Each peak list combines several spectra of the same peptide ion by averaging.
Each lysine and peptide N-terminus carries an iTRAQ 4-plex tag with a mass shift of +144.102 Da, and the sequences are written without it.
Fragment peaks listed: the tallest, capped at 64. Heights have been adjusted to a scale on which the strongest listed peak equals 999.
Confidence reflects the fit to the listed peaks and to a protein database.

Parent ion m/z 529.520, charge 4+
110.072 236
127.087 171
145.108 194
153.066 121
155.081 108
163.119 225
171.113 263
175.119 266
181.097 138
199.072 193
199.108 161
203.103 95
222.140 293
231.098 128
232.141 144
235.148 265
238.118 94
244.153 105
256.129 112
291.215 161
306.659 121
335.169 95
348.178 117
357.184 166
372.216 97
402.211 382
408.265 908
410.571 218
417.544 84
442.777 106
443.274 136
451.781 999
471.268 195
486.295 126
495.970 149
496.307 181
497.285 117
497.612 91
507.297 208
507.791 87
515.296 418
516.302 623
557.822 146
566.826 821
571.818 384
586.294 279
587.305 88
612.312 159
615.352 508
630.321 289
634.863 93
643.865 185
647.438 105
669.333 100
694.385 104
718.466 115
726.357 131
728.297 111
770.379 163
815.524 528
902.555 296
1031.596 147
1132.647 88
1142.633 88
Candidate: STS(ph)IDTGPTESPASLKR
Reliability: 65%
Alternative assignments: ST(ph)SIDTGPTESPASLKR, probability 30%
Positional isomers that this scan does not fully resolve.
Fragment assignments, taking the likeliest candidate:
- GP-CO internal, 127.09
- tag ion, 145.11
- GP internal, 155.08
- PT-CO internal, 171.11
- y1, 175.12
- PT-H2O internal, 181.10
- PT internal, 199.11
- TE-CO internal, 203.10
- TE internal, 231.10
- b1, 232.14
- TGP-H2O internal, 238.12
- TGP internal, 256.13
- b3-H3PO4, 402.21
- y6 2+, 408.27
- y10 3+, 410.57
- y7-H2O 2+, 442.78
- y7 2+, 451.78
- y8-H2O 2+, 507.30
- y8-NH3 2+, 507.79
- b4-H3PO4, 515.30
- y8 2+, 516.30
- y9-H2O 2+, 557.82
- y9 2+, 566.83
- y10 2+, 615.35
- b5-H3PO4, 630.32
- y11-H2O 2+, 634.86
- y11 2+, 643.87
- y4, 647.44
- y12 2+, 694.39
- y5, 718.47
- b5, 728.30
- y6, 815.52
- y7, 902.56
- y8, 1031.60
- y9, 1132.65

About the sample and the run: Taxonomy: Mus musculus. Acquired with HCD fragmentation.